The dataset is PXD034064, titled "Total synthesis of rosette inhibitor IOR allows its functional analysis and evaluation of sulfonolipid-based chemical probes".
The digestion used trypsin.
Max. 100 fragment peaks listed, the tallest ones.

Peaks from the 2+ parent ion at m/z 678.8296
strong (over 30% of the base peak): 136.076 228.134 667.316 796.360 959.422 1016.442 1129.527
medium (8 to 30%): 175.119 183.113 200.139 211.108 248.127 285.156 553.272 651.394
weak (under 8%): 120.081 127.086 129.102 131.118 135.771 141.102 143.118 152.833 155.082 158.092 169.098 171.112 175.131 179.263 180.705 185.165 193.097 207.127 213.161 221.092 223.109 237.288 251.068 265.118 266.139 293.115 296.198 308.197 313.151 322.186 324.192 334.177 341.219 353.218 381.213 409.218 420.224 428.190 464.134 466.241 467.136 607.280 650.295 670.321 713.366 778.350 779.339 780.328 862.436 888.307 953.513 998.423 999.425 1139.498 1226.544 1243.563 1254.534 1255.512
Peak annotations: y1 +R at 175.119 | y2 +F at 322.186 | y3 +S at 409.218 | y4 +G at 466.241 | y5 +S at 553.272 | y6 +N at 667.316 | y7 +E at 796.360 | y8 +Y at 959.422 | y9 +G at 1016.442 | y10 +L at 1129.527 | y11 +N at 1243.563 | b2 +LN at 228.134 | b3 +L at 341.219 | y1-NH3 at 158.092 | y6-NH3 at 650.295 | y7-H2O at 778.350 | y7-NH3 at 779.339 | y9-H2O at 998.423 | y9-NH3 at 999.425 | y11-NH3 at 1226.544 | b2-NH3 at 211.108 | b3-NH3 at 324.192 | b4-NH3 at 381.213 | a2 at 200.139 | precursor-NH3^2+ at 670.321 | int. LG-CO at 143.118 | int. LG at 171.112 | int. GY-CO at 193.097 | int. GY at 221.092 | int. YE-CO at 265.118 | int. NLG at 285.156 | int. YE at 293.115 | int. LGY at 334.177 | F immonium at 120.081 | Y immonium at 136.076
Proposed peptides: {"LNLGYENSGSFR": "high"}
Modified residues: none
Formula: C59H89N17O20
Backbone bonds with an ion: 11 of 11
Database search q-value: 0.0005
Protein: Ligand-gated channel (GCM10007049_12060, A0A918PTV3)
Protein positions: 263-274
Protein's organism: Echinicola pacifica
Neutral mass: 1355.645 Da
Order not shown by the fragments: none